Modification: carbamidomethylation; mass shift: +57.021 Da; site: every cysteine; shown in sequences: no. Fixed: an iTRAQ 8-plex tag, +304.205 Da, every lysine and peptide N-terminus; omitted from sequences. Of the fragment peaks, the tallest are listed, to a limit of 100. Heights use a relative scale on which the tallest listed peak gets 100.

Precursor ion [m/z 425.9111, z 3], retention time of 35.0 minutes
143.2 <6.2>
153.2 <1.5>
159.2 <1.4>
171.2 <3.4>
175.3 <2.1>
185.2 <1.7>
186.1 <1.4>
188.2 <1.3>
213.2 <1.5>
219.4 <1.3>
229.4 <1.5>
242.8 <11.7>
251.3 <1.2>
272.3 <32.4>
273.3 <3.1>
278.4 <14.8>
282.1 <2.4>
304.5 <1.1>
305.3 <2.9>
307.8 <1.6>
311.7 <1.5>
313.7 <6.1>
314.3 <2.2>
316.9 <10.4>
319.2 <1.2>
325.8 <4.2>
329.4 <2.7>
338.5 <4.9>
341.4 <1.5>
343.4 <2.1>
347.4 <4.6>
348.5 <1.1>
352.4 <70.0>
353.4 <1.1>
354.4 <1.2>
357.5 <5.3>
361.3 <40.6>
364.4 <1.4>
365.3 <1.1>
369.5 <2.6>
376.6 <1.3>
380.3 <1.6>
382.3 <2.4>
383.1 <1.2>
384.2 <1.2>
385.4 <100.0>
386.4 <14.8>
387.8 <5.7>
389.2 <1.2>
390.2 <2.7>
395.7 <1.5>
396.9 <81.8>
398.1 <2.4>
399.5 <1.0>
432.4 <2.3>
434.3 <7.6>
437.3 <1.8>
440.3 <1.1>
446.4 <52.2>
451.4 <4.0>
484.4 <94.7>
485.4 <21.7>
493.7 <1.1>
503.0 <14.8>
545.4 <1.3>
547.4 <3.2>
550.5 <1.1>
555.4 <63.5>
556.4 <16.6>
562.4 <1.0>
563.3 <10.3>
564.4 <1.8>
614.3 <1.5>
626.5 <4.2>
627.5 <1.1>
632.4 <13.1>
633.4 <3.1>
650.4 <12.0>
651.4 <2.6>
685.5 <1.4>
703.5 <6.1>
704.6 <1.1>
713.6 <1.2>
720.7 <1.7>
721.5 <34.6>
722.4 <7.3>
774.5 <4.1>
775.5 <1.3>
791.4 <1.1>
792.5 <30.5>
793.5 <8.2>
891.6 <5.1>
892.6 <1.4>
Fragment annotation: 175.3 is y1 +R; 272.3 is y2 +P; 385.4 is y3 +L; 484.4 is y4 +V; 242.8 is y4 2+; 555.4 is y5 +A; 278.4 is y5 2+; 626.5 is y6 +A; 313.7 is y6 2+; 357.5 is y7 2+ +S; 434.3 is b1 +E; 563.3 is b2 +E; 650.4 is b3 +S; 721.5 is b4 +A; 361.3 is b4 2+; 792.5 is b5 +A; 396.9 is b5 2+; 891.6 is b6 +V; 446.4 is b6 2+; 503.0 is b7 2+ +L; 632.4 is b3-H2O; 703.5 is b4-H2O; 352.4 is b4-H2O 2+; 774.5 is b5-H2O; 387.8 is b5-H2O 2+; 386.4 is y3 M+1; 485.4 is y4 M+1; 556.4 is y5 M+1; 564.4 is b2 M+1; 627.5 is y6 M+1; 633.4 is b3-H2O M+1; 651.4 is b3 M+1; 704.6 is b4-H2O M+1; 722.4 is b4 M+1; 775.5 is b5-H2O M+1; 793.5 is b5 M+1; 892.6 is b6 M+1
Hits: {"EESAAVLPR": "99%"}
Error: -1.8 ppm; Explained intensity: 87%; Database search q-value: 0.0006; Precursor neutral mass: 1274.711 Da

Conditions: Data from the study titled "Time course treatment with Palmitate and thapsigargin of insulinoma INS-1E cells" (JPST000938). Sampled organism(s): Rattus rattus. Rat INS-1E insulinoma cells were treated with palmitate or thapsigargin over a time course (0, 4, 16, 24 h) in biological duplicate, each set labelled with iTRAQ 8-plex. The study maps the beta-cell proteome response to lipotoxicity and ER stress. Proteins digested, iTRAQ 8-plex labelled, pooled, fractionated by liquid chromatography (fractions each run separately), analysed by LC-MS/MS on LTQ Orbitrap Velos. Recorded for this sample: material: INS-1E insulinoma cells; strain: INS-1E. Protein cleavage by trypsin. Spectra from LTQ Orbitrap Velos, fragmentation method CID. Fragment masses are of low resolution, good to about 0.5 m/z.